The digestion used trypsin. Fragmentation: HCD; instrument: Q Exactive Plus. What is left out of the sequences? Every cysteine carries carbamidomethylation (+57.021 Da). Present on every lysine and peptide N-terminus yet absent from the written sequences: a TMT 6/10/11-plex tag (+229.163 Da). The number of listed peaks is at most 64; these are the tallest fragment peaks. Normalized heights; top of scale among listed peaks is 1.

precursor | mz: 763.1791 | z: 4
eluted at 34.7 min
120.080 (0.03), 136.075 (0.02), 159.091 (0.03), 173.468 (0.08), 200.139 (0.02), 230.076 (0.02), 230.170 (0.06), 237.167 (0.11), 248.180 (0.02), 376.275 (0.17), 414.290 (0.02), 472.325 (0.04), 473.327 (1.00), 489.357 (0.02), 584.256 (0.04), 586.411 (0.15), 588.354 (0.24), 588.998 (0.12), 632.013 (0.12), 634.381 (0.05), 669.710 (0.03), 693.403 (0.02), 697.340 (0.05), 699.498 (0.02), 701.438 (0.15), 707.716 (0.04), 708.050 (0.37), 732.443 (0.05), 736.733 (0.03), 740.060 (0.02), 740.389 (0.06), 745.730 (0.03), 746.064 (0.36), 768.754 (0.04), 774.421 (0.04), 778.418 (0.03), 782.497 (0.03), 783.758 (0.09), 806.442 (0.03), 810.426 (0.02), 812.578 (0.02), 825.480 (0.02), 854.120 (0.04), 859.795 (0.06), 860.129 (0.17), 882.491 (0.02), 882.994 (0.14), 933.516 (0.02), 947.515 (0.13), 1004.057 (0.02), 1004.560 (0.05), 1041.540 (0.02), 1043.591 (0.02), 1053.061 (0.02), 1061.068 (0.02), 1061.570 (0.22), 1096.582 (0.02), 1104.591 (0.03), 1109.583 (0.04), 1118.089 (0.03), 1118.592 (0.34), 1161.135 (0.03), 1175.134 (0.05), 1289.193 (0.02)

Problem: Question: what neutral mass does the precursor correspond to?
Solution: First m/z − 1.00728, then × 4: 3048.687 Da.

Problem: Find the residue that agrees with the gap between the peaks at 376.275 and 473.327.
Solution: The step is 97.052; proline (P) has residue mass 97.053 and matches it.

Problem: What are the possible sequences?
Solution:
#1 RTEFFKPVWDEIDNLLDPK - 99%

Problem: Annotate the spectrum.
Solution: {"120.080": "F immonium", "159.091": "W immonium", "230.076": "int DN", "230.170": "intact tag", "237.167": "y2++", "376.275": "y1", "473.327": "y2", "588.354": "y3", "588.998": "b10+++", "632.013": "b11+++", "634.381": "b6++", "669.710": "b12+++", "701.438": "y4", "708.050": "b13+++", "732.443": "b8++", "746.064": "b14+++", "783.758": "b15+++", "825.480": "b9++", "859.795": "b17+++", "860.129": "b17+++ iso1", "882.994": "b10++", "947.515": "b11++", "1004.057": "b12++", "1043.591": "y7", "1053.061": "b13-NH3++", "1061.570": "b13++", "1109.583": "b14-H2O++", "1118.592": "b14++", "1175.134": "b15++", "1289.193": "b17++"}

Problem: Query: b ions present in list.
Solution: b6, b8, b9, b10, b11, b12, b13, b14, b15 and b17.

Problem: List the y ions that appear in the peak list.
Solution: y1, y2, y3, y4 and y7.

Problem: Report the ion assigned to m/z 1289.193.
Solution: m/z 1289.193, ion b17++, the first 17 residues (RTEFFKPVWDEIDNLLD), charge 2+.